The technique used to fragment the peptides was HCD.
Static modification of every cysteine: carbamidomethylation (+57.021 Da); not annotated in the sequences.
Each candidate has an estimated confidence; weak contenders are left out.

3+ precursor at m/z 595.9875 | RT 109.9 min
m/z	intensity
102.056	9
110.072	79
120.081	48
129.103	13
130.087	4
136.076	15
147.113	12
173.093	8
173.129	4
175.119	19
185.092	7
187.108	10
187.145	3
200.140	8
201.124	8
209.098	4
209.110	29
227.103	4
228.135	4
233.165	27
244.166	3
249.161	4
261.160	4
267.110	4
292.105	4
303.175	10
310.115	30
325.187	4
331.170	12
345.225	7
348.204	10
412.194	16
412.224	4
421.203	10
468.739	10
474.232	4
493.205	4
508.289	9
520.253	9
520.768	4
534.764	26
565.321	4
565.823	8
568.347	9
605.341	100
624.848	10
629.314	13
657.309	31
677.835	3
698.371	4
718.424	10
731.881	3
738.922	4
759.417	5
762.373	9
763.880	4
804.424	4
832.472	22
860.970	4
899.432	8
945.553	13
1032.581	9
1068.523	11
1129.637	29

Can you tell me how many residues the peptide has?
16 amino acid residues.

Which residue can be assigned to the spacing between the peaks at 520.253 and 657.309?
The separation is 137.056, consistent with histidine (H) at residue mass 137.059.

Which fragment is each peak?
175.119 y1; 345.225 y3; 508.289 y4; 605.341 y5; 303.175 y5++; 718.424 y6; 832.472 y7; 945.553 y8; 1032.581 y9; 1129.637 y10; 565.321 y10++; 738.922 y13++; 310.115 b3; 520.253 b5; 657.309 b6; 421.203 b8++; 1068.523 b10; 534.764 b10++; 624.848 y11-H2O++; 292.105 b3-H2O; 412.194 b8-H2O++; 468.739 b9-H2O++; 629.314 a6; 173.129 int(SL-CO); 185.092 int(PS); 200.140 int(LN-CO); 201.124 int(SL); 228.135 int(LN); 325.187 int(NIP); 348.204 int(HPL); 110.072 Imm-H; 136.076 Imm-Y

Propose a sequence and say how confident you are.
DGHPLHPSLNIPYGIR
Certainty: 99%